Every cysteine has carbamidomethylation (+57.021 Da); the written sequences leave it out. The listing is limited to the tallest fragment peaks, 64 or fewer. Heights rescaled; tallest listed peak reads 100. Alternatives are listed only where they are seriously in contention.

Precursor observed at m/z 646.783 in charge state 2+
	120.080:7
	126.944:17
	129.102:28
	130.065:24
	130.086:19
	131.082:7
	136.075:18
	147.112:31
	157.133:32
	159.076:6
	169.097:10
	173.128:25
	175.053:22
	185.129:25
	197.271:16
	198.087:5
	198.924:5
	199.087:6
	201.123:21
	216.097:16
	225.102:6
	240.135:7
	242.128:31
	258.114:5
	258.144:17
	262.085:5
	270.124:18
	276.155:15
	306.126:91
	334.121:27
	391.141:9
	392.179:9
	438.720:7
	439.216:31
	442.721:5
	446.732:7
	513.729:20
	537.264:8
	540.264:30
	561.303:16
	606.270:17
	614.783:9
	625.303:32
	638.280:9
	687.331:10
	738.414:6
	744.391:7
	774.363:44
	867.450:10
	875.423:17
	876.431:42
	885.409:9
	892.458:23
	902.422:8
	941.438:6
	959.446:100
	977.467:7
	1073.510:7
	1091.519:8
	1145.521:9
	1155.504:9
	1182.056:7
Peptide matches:
  M[Oxidation]WGQSFTYEK, probability 99%
PTMs: oxidation on M1; Chemical formula: C59H81N13O18S; Calculated monoisotopic mass: 1291.5543 Da; Backbone bonds with an ion: 9 of 9; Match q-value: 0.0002; From protein: Riboflavin-binding protein (2, A0A2B4SL49); Protein positions: 182-191
Labelled peaks:
	120.080:7 [imm F]
	126.944:17 [unassigned]
	129.102:28 [y1-H2O]
	130.065:24 [unassigned]
	130.086:19 [y1-NH3]
	131.082:7 [unassigned]
	136.075:18 [imm Y]
	147.112:31 [y1]
	157.133:32 [unassigned]
	159.076:6 [unassigned]
	169.097:10 [unassigned]
	173.128:25 [unassigned]
	175.053:22 [unassigned]
	185.129:25 [unassigned]
	197.271:16 [unassigned]
	198.087:5 [int QS-H2O]
	198.924:5 [unassigned]
	199.087:6 [unassigned]
	201.123:21 [unassigned]
	216.097:16 [int QS]
	225.102:6 [unassigned]
	240.135:7 [unassigned]
	242.128:31 [unassigned]
	258.114:5 [unassigned]
	258.144:17 [y2-H2O]
	262.085:5 [unassigned]
	270.124:18 [b2-CH4SO]
	276.155:15 [y2]
	306.126:91 [a2]
	334.121:27 [b2]
	391.141:9 [b3]
	392.179:9 [unassigned]
	438.720:7 [unassigned]
	439.216:31 [y3]
	442.721:5 [unassigned]
	446.732:7 [unassigned]
	513.729:20 [unassigned]
	537.264:8 [unassigned]
	540.264:30 [y4]
	561.303:16 [unassigned]
	606.270:17 [unassigned]
	614.783:9 [precursor-CH4SO^2+]
	625.303:32 [unassigned]
	638.280:9 [unassigned]
	687.331:10 [y5]
	738.414:6 [unassigned]
	744.391:7 [unassigned]
	774.363:44 [y6]
	867.450:10 [unassigned]
	875.423:17 [unassigned]
	876.431:42 [unassigned]
	885.409:9 [unassigned]
	892.458:23 [unassigned]
	902.422:8 [y7]
	941.438:6 [y8-H2O]
	959.446:100 [y8]
	977.467:7 [unassigned]
	1073.510:7 [unassigned]
	1091.519:8 [unassigned]
	1145.521:9 [y9]
	1155.504:9 [unassigned]
	1182.056:7 [unassigned]

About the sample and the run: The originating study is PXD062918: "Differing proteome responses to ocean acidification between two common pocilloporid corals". Sample source (organism): Stylophora pistillata. The study asks how two pocilloporid corals, Stylophora pistillata and Pocillopora damicornis, adjust their proteomes to ocean acidification. Colonies were kept for about two months in seawater at control (~480 ppm), moderate (~940 ppm) or high (~2800 ppm) pCO2, and whole-body tissue was analysed by label-free quantitative proteomics with three or more replicates per species and treatment. Sample details: material: whole body tissue; treatment: seawater pCO2 ~940 ppm; time: 62 days; medium: seawater at 28 C; method: Q Exactive HF, label-free. Proteolytic enzyme: trypsin. Fragmentation used: HCD.